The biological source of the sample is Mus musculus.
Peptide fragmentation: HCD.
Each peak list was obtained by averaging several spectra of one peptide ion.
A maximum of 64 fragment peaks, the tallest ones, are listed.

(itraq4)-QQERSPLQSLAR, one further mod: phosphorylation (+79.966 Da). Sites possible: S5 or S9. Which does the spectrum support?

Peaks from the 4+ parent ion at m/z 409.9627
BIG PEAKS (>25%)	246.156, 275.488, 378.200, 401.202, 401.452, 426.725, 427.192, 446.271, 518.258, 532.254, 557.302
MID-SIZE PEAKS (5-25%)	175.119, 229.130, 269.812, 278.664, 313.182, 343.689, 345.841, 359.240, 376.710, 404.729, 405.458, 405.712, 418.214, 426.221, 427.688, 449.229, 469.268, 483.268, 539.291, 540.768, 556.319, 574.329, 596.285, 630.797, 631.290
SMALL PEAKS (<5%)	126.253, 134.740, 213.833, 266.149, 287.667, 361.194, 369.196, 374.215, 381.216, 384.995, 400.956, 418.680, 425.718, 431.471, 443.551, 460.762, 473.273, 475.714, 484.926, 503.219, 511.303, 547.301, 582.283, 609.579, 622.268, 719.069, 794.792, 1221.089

Fits S5, not S9: b5²⁺ at 427.192, y4 at 446.271 and b7²⁺ at 532.254. The modification is on S5: (itraq4)-QQERS(ph)PLQSLAR.

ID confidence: 99%
Fragment matches:
m/z 175.12: y1
m/z 229.13: y2-NH3
m/z 246.16: y2
m/z 278.66: y5-H2O²⁺
m/z 287.67: y5²⁺
m/z 343.69: b4²⁺
m/z 359.24: y3
m/z 378.20: b5-H3PO4²⁺
m/z 405.46: precursor-H2O⁴⁺
m/z 405.71: precursor-H2O⁴⁺ iso1
m/z 426.73: b6-H3PO4²⁺
m/z 427.19: b5²⁺
m/z 427.69: b5²⁺ iso1
m/z 446.27: y4
m/z 475.71: b6²⁺
m/z 483.27: b7-H3PO4²⁺
m/z 532.25: b7²⁺
m/z 547.30: b8-H3PO4²⁺
m/z 556.32: y5-H2O
m/z 557.30: y5-NH3
m/z 574.33: y5
m/z 596.29: b8²⁺
m/z 630.80: b9-H2O²⁺
m/z 631.29: b9-NH3²⁺